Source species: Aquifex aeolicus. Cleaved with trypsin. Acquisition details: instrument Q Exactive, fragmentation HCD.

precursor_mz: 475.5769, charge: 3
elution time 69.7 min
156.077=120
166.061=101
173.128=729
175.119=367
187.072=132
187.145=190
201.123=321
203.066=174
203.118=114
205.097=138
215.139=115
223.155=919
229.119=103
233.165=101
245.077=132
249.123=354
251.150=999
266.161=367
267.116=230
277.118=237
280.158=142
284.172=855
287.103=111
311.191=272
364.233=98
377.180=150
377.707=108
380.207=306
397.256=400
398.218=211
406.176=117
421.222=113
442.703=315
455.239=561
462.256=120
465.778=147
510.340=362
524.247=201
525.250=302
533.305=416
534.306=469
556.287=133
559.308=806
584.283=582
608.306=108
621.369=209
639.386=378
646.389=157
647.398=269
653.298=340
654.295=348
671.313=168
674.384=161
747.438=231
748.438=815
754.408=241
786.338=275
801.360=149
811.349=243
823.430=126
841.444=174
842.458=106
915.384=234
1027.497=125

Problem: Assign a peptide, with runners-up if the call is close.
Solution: HIFGESDELIHK, probability 99%

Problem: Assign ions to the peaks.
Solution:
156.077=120 none
166.061=101 none
173.128=729 none
175.119=367 none
187.072=132 int(GE)
187.145=190 none
201.123=321 none
203.066=174 int(SD)
203.118=114 none
205.097=138 int(FG)
215.139=115 none
223.155=919 a_2+
229.119=103 none
233.165=101 none
245.077=132 int(DE)
249.123=354 none
251.150=999 b_2+
266.161=367 y_2-H2O+
267.116=230 none
277.118=237 none
280.158=142 none
284.172=855 y_2+
287.103=111 none
311.191=272 y_5-H2O++
364.233=98 int(LIH)
377.180=150 none
377.707=108 y_6++
380.207=306 b_3-H2O+
397.256=400 y_3+
398.218=211 b_3+
406.176=117 none
421.222=113 y_7++
442.703=315 none
455.239=561 b_4+
462.256=120 none
465.778=147 none
510.340=362 y_4+
524.247=201 none
525.250=302 none
533.305=416 none
534.306=469 none
556.287=133 a_5+
559.308=806 none
584.283=582 b_5+
608.306=108 none
621.369=209 y_5-H2O+
639.386=378 y_5+
646.389=157 none
647.398=269 none
653.298=340 b_6-H2O+
654.295=348 none
671.313=168 b_6+
674.384=161 none
747.438=231 none
748.438=815 none
754.408=241 y_6+
786.338=275 b_7+
801.360=149 none
811.349=243 none
823.430=126 y_7-H2O+
841.444=174 y_7+
842.458=106 none
915.384=234 b_8+
1027.497=125 y_9+

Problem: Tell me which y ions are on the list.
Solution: y2, y3, y4, y5, y6, y7 and y9.

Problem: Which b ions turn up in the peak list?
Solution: b2, b3, b4, b5, b6, b7 and b8.